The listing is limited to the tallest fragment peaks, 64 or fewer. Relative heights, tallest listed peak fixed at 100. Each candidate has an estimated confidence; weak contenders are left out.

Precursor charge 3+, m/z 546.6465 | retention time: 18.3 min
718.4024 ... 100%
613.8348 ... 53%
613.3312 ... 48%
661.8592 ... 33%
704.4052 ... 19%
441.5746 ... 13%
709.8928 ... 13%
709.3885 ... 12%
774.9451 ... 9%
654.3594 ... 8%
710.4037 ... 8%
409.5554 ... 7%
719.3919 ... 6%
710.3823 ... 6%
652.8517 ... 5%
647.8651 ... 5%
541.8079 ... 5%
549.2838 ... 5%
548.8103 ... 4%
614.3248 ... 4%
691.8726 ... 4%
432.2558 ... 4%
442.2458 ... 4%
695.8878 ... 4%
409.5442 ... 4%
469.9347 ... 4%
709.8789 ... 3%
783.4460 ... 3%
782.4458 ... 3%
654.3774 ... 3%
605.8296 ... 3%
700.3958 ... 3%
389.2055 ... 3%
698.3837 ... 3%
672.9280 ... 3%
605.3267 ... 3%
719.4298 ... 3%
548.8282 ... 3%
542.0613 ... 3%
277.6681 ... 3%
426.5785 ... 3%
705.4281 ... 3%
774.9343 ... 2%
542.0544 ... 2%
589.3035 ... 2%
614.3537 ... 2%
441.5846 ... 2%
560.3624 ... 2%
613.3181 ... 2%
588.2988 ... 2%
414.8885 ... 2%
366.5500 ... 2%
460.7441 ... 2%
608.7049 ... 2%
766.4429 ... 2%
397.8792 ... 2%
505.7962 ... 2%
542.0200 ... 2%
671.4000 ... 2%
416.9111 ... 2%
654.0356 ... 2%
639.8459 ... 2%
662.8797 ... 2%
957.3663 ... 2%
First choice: KHTSSLKVTNEPILA 0.99
Mods: none
Theoretical neutral mass: 1636.9148 Da
Precursor error: +1.7 ppm
Cleavages seen: 6 of 14
Protein match: Delta-1-pyrroline-5-carboxylate dehydrogenase, mitochondrial (Aldh4a1, Q8CHT0)
Protein positions: 24-38
Residues the ladder does not order: K1-L6, K7-N10
Matched peaks: TSSL internal (389.2055), b(8)-H2O^2+ (432.2558), b(10)^2+ (548.8103), b(11)^2+ (613.3312), b(11)^2+ isotope (613.8348), b(12)-H2O^2+ (652.8517), b(6) (654.3594), b(12)^2+ (661.8592), b(13)-H2O^2+ (709.3885), b(13)-H2O^2+ isotope (709.8928), b(13)^2+ (718.4024), b(14)^2+ (774.9451)

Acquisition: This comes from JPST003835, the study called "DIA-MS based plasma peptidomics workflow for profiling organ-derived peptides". The sample was prepared from Mus musculus. Enzyme: none (no digestion step). The measurements were made on timsTOF HT.